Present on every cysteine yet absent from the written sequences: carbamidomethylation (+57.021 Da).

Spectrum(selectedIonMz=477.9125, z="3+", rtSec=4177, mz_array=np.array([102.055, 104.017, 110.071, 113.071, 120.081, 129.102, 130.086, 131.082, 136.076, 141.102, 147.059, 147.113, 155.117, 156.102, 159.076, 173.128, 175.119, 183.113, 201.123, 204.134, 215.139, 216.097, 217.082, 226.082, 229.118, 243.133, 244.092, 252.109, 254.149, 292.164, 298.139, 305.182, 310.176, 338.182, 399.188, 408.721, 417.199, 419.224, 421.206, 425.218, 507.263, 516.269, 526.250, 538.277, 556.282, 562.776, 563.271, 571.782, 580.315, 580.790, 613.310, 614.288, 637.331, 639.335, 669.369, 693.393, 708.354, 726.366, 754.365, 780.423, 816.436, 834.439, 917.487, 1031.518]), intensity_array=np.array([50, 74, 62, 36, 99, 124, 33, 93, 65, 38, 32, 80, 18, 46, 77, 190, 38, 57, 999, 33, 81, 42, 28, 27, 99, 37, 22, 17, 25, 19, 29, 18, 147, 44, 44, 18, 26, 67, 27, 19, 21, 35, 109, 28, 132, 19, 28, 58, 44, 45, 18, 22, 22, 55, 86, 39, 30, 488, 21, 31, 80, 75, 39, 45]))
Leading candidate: ASLENTFIHNTGK
Posterior probability: 0.99
Mods: none
Precursor error: +0.2 ppm
Explained intensity: 29%
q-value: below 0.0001
Organism: Mus musculus
Precursor neutral mass: 1430.716 Da
Stretches of unproven order: A1-S2
Fragment ions: [(102.06, "Imm-E"), (110.07, "Imm-H"), (120.08, "Imm-F"), (129.10, "y1-H2O"), (130.09, "y1-NH3"), (131.08, "a2"), (147.11, "y1"), (159.08, "b2"), (204.13, "y2"), (254.15, "b3-H2O"), (305.18, "y3"), (408.72, "y7++"), (419.22, "y4"), (507.26, "b9++"), (516.27, "y9++"), (538.28, "y5-H2O"), (556.28, "y5"), (571.78, "y10-H2O++"), (580.79, "y10++"), (637.33, "y11++"), (669.37, "y6"), (816.44, "y7"), (917.49, "y8"), (1031.52, "y9")]

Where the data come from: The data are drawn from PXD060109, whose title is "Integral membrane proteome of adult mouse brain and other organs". The sample was taken from Mus musculus. Recorded for this sample: genotype: wild type; material: forebrain; extract: integral membrane fraction (carbonate-extracted); time: adult. Proteins were proteolysed with trypsin.